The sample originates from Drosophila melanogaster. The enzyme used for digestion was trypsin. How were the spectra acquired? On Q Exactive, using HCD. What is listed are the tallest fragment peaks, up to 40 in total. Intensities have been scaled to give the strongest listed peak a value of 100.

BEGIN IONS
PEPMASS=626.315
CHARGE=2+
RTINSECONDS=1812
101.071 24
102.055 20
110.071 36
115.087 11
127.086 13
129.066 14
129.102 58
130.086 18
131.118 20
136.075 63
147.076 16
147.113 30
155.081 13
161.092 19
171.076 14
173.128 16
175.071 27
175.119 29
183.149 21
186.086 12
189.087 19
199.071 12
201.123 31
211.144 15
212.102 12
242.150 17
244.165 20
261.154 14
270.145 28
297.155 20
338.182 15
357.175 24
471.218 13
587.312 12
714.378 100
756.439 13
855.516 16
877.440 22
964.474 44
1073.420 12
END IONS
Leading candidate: SSISYPAQSSPK
ID confidence: 99%
Modifications: none; Calculated mass: 1250.6143 Da; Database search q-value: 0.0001
What each peak is: 714.38 is y7, 136.08 is imm(Y), 129.10 is y1-H2O, 964.47 is y9, 201.12 is internal SI, 147.11 is y1, 270.15 is b3-H2O, 175.07 is b2, 101.07 is imm(Q), 357.18 is b4-H2O, 877.44 is y8, 297.16 is internal PAQ, 244.17 is y2, 130.09 is y1-NH3, 147.08 is a2, 173.13 is internal SI-CO, 471.22 is internal PAQSS